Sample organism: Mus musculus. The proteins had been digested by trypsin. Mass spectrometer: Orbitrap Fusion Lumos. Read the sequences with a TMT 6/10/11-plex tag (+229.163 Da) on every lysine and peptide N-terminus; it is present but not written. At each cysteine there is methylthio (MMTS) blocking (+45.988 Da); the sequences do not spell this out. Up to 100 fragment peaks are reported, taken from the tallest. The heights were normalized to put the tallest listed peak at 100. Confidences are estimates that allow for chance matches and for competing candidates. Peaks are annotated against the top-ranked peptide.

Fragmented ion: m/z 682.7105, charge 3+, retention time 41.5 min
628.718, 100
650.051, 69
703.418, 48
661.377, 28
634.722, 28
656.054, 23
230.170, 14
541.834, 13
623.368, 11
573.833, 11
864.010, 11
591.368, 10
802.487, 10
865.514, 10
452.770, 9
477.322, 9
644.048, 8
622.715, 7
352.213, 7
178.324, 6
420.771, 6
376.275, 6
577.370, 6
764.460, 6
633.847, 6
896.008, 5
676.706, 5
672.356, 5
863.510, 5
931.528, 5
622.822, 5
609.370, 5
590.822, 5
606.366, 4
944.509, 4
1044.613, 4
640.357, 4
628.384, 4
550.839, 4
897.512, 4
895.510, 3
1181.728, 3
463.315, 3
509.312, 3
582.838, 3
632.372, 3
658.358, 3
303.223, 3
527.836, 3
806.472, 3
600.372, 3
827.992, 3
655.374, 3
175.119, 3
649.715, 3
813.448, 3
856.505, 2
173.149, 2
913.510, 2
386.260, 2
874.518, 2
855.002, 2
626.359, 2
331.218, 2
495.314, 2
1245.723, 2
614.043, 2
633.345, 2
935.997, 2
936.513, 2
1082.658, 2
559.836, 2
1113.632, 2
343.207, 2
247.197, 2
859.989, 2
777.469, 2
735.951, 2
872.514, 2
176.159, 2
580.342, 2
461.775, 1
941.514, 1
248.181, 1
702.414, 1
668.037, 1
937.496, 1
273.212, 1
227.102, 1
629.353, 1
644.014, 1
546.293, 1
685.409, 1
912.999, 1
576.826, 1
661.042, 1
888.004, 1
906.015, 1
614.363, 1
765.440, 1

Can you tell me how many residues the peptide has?
11 residues in total.

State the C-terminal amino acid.
Residue: lysine (K).

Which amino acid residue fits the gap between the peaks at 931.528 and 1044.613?
A difference of 113.085 is observed; it matches leucine or isoleucine (L/I), residue mass 113.084.

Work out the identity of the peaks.
y1 +K 376.275
y2 +T 477.322
y3 +E 606.366
y4 +P 703.418
y4++ 352.213
y5 +V 802.487
y6 +E 931.528
y7 +I 1044.613
b1 +T 331.218
b6++ 622.822
b7++ +V 672.356
y4-H2O 685.409
y4-H2O++ 343.207
y6-H2O 913.510
y8-H3PO4 1113.632
y9-H3PO4++ 735.951
b4-H3PO4++ 452.770
b5-H3PO4++ 509.312
b6-H3PO4++ 573.833
b7-H3PO4 1245.723
b7-H3PO4++ 623.368
a1 303.223
prec-H3PO4+++ 650.051
prec-CH4SO+++ 661.377
prec-H2O+++ 676.706
tag ion 230.170

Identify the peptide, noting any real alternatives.
1. TM[Oxidation]KS[Phospho]IEVPETK, probability 0.99